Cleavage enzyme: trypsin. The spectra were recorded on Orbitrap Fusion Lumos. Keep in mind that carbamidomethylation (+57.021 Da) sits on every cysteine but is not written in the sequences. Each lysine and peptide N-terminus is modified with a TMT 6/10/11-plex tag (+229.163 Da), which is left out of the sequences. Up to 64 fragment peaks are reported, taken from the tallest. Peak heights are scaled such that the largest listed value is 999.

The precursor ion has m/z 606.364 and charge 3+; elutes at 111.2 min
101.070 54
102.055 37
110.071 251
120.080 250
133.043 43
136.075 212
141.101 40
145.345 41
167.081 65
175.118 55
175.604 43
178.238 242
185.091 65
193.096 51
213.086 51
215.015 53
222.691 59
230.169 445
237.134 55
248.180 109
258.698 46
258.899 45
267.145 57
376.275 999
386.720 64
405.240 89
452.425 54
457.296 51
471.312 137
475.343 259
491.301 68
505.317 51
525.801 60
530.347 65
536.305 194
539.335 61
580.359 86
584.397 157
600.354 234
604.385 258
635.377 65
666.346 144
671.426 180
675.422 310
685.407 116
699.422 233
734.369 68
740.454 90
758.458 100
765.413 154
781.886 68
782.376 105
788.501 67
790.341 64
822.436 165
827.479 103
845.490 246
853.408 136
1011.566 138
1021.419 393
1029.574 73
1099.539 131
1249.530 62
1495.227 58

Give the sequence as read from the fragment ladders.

Charge 3+ and m/z 606.364 put the neutral mass of the precursor at 1816.070 Da.

y ladder, read from the C-terminal end, beginning with water plus a proton (19.018):
y1 376.275: +357.257 = K(+229.16)
y2 475.343: +99.068 = V
y3 604.385: +129.042 = E
y4 675.422: +71.037 = A
y5 788.501: +113.079 = L/I
Gap from the last y ion to MH+: 1028.58 = an unresolved gap

b ions: N-terminus first, starting mass one proton (1.007):
b(n) 471.312: +470.305 = a gap consistent with L/I + Q, after taking off the terminal +229.16
b(n) 584.397: +113.085 = L/I
b(n) 671.426: +87.029 = S
b(n) 758.458: +87.032 = S
b(n) 845.490: +87.032 = S
b(n) 1029.574: +184.084 = a gap consistent with P + S

Partial sequence: [470.305 Da]LSSS[184.084 Da]LAEVK. Each L may be isoleucine.

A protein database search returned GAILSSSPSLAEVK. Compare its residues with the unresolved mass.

470.305 = (tmt)-GAI (calculated 470.306)
184.084 = PS (calculated 184.085)
Peptide mass: 1816.071 Da (calculated).

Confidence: 99%
What each peak is:
102.055  immonium E
230.169  cleaved tag
376.275  y1
471.312  b3
475.343  y2
584.397  b4
600.354  precursor-H2O^3
604.385  y3
671.426  b5
675.422  y4
740.454  b6-H2O
758.458  b6
788.501  y5
827.479  b7-H2O
845.490  b7
1011.566  b9-H2O
1029.574  b9